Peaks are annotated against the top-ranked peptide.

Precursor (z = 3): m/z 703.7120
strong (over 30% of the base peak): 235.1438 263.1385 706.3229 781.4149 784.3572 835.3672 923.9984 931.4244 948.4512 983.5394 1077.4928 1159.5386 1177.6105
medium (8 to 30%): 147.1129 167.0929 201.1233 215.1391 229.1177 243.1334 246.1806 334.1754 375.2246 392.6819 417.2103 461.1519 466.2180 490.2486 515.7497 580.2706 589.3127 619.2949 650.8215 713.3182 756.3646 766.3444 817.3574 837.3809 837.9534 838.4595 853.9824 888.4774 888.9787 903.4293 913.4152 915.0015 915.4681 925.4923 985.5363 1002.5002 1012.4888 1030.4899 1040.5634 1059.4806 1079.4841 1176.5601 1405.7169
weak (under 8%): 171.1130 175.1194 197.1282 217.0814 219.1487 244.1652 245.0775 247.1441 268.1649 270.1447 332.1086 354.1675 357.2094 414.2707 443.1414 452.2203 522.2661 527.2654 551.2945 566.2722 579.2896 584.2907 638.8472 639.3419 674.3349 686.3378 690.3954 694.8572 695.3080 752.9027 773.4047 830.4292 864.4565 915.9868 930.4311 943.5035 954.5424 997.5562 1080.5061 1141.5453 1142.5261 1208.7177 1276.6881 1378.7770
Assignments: 584.2907 (y5); 830.4292 (y7 +VF); 943.5035 (y8 +L); 1040.5634 (y9 +P); 1177.6105 (y10 +H); 589.3127 (y10 2+); 1276.6881 (y11 +V); 638.8472 (y11 2+); 1405.7169 (y12 +E); 752.9027 (y13 2+ +V); 781.4149 (y14 2+ +G); 837.9534 (y15 2+ +L); 888.4774 (y16 2+ +T); 923.9984 (y17 2+ +A); 263.1385 (b2 +YV); 334.1754 (b3 +A); 1378.7770 (b13); 566.2722 (y5-H2O); 925.4923 (y8-H2O); 694.8572 (y12-NH3 2+); 915.0015 (y17-H2O 2+); 417.2103 (b4-H2O); 235.1438 (a2); 838.4595 (y15 2+ 13C); 888.9787 (y16 2+ 13C)
Best match: YVATLGVEVHPLVFHTNRG [99%]
Error: -1.2 ppm
Explained intensity: 32%
Bonds covered: 13 of 18
Protein match: GTP-binding nuclear protein Ran (RAN, P62826)
Taxon: Homo sapiens
Observed mass: 2108.114 Da

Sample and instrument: The sample was obtained from Homo sapiens. Recorded for this sample: run type: fraction series; strain: Hep3B; material: cells; health: hepatocellular carcinoma; method: Q Exactive, data-dependent LC-MS/MS; fraction: fraction 15. MS2 fragmentation method: HCD.